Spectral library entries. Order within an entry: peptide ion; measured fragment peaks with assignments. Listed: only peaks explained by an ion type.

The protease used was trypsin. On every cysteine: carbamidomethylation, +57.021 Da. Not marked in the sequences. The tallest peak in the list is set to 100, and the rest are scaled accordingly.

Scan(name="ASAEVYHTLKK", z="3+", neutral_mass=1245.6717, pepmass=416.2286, peaks=[(84.082, 18.8, "immonium K-NH3"), (110.071, 20.4, "immonium H"), (129.102, 33.4, "y1-H2O"), (131.081, 100.0, "a2"), (147.112, 23.0, "y1"), (159.074, 66.9, "b2"), (212.099, 17.3, "b3-H2O"), (275.207, 41.9, "y2"), (395.234, 15.9, "y6++"), (402.177, 15.8, "int. YHT"), (480.292, 15.7, "int. HTLK"), (489.344, 27.5, "y4"), (544.813, 30.5, "y9++"), (609.387, 14.8, "y5-NH3"), (626.403, 40.6, "y5"), (789.468, 23.1, "y6"), (888.535, 74.9, "y7"), (1000.561, 45.2, "y8-NH3"), (1158.608, 33.4, "y10-NH3")])
Estimated confidence: 99%

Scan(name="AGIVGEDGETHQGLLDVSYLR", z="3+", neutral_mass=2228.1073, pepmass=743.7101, peaks=[(157.097, 4.0, "int. VG"), (171.113, 7.6, "int. GI"), (175.119, 20.8, "y1"), (185.165, 19.4, "int. IV-CO"), (186.087, 2.3, "int. QG"), (187.071, 7.4, "int. GE"), (213.160, 3.1, "int. IV"), (214.155, 9.4, "a3"), (239.114, 4.0, "int. TH"), (242.150, 100.0, "b3"), (266.124, 4.1, "int. HQ"), (270.180, 3.8, "int. GIV"), (271.177, 9.5, "y2-NH3"), (286.139, 2.0, "int. VGE"), (288.203, 4.4, "y2"), (299.169, 6.4, "int. QGL"), (302.099, 2.8, "int. GED"), (313.224, 15.9, "a4"), (341.218, 8.2, "b4"), (367.170, 2.5, "int. THQ"), (451.267, 3.0, "y3"), (538.297, 25.7, "y4"), (637.367, 43.9, "y5"), (752.391, 26.8, "y6"), (865.475, 23.0, "y7"), (1035.584, 59.1, "y9"), (1145.628, 3.0, "y10-H2O"), (1163.641, 37.0, "y10"), (1300.701, 15.5, "y11")])
Estimated confidence: 99%

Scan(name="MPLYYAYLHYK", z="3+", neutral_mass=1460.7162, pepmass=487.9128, peaks=[(104.053, 52.4, "immonium M"), (110.071, 31.9, "immonium H"), (129.102, 25.4, "y1-H2O"), (130.086, 9.4, "y1-NH3"), (136.076, 100.0, "immonium Y"), (147.112, 13.6, "y1"), (310.176, 13.0, "y2"), (374.207, 8.7, "int. PLY"), (414.213, 9.3, "int. YLH"), (447.237, 16.7, "y3"), (560.318, 8.6, "y4"), (794.417, 10.2, "y6"), (957.481, 10.3, "y7")])
Estimated confidence: 99%

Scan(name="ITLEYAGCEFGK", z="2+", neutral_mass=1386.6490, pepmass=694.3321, peaks=[(102.055, 8.5, "immonium E"), (129.102, 20.3, "y1-H2O"), (130.086, 3.8, "y1-NH3"), (133.043, 3.7, "immonium C(cam)"), (136.076, 18.5, "immonium Y"), (147.113, 9.2, "y1"), (186.124, 3.4, "y2-H2O"), (187.144, 96.7, "a2"), (197.129, 69.9, "b2-H2O"), (204.134, 20.6, "y2"), (207.113, 2.6, "int. YA-CO"), (215.139, 100.0, "b2"), (218.059, 7.5, "int. GC"), (235.108, 7.0, "int. YA"), (243.134, 30.8, "int. LE"), (265.118, 4.2, "int. EY-CO"), (290.081, 3.5, "int. CE"), (293.112, 3.6, "int. EY"), (310.212, 45.8, "b3-H2O"), (326.170, 2.9, "int. TLE-H2O"), (344.183, 19.2, "int. TLE"), (346.139, 3.6, "int. EYA-H2O"), (347.103, 8.8, "int. GCE"), (351.202, 35.8, "y3"), (364.149, 3.7, "int. EYA"), (406.198, 3.7, "int. LEY"), (418.138, 8.0, "int. AGCE"), (429.267, 4.3, "a4"), (437.148, 3.2, "int. CEF"), (457.265, 4.3, "b4"), (462.233, 7.3, "y4-H2O"), (480.246, 12.5, "y4"), (494.171, 4.1, "int. GCEF"), (640.273, 9.2, "y5"), (697.297, 63.8, "y6"), (768.334, 65.8, "y7"), (931.397, 66.0, "y8"), (1042.420, 8.3, "y9-H2O"), (1060.443, 38.7, "y9"), (1173.529, 31.0, "y10"), (1274.560, 10.7, "y11")])
Estimated confidence: 99%

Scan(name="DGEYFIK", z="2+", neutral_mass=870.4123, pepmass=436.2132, peaks=[(84.044, 15.9, "immonium E-H2O"), (84.081, 28.7, "immonium K-NH3"), (86.096, 100.0, "immonium L/I"), (88.039, 7.2, "a1"), (102.055, 17.9, "immonium E"), (120.081, 15.0, "immonium F"), (129.102, 27.2, "y1-H2O"), (130.086, 18.5, "y1-NH3"), (136.076, 13.0, "immonium Y"), (145.061, 8.7, "a2"), (147.113, 29.8, "y1"), (159.076, 5.4, "int. GE-CO"), (173.056, 7.7, "b2"), (187.072, 2.0, "int. GE"), (242.188, 1.5, "y2-H2O"), (260.197, 13.0, "y2"), (283.144, 2.1, "int. YF-CO"), (302.097, 3.9, "b3"), (311.136, 3.9, "int. YF"), (350.135, 1.6, "int. GEY"), (407.264, 3.6, "y3"), (570.328, 5.0, "y4"), (756.390, 1.6, "y6")])
Estimated confidence: 99%